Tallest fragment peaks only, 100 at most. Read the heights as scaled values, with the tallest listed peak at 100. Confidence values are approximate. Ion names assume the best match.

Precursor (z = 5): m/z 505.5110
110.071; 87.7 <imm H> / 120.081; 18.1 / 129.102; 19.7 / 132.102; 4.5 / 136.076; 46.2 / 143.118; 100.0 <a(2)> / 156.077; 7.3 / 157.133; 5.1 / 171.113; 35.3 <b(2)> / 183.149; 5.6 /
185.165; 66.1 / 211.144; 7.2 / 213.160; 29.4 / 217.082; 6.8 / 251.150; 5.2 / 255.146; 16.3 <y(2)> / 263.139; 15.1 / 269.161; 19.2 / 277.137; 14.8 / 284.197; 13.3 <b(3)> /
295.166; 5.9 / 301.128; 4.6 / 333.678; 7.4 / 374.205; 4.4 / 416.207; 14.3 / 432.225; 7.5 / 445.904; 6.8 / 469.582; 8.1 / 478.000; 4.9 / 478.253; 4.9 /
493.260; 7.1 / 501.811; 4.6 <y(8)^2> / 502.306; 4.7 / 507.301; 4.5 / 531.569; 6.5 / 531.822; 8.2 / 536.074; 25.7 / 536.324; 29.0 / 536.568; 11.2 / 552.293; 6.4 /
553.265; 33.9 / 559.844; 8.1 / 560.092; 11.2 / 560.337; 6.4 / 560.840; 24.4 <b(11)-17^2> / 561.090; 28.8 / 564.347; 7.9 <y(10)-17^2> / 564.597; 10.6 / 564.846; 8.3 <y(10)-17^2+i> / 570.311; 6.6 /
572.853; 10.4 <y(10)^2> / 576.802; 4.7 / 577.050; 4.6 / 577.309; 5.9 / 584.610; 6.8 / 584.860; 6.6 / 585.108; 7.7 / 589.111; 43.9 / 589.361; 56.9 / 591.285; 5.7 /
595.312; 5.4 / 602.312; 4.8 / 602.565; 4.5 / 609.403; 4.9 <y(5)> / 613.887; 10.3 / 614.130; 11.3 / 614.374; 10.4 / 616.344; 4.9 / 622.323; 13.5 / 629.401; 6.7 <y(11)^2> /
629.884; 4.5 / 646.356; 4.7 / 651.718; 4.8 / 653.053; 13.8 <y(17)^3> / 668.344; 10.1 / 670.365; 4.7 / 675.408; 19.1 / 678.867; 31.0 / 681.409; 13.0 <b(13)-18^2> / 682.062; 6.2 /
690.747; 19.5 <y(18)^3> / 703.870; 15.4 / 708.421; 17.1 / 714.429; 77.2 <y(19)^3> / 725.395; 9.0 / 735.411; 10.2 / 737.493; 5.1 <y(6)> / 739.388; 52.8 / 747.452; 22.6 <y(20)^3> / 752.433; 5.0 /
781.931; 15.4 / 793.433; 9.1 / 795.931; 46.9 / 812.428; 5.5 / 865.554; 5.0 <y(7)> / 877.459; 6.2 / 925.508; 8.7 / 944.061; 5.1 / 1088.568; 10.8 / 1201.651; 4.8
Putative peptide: AVLVALKRAQSELAAHQKKILHV, probability 99%
Mods: none | Chemical formula: C114H199N35O29 | Calculated mass: 2522.5173 Da | Error: +0.5 ppm | Intensity explained: 31% | Bond coverage: 12 of 22 | Source protein: Proteasome subunit alpha type-1 (PSMA1, P25786) | Residues: 44-66 | Observed mass: 2522.519 Da
Probably mixed in: RMQHLIAREAEAAIYHL [z=4] - 132.10 [y(1)] | 269.16 [y(2)] | 416.21 [b(3)] | 432.23 [y(3)] | 553.27 [b(4)] | 616.34 [y(5)]

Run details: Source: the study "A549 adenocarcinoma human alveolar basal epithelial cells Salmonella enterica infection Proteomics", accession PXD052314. The study's record names Escherichia coli and Homo sapiens. The sample: strain: A549; material: cells. Which protease was used? None; the peptides were measured undigested. Run on Orbitrap Exploris 480, fragmented with HCD.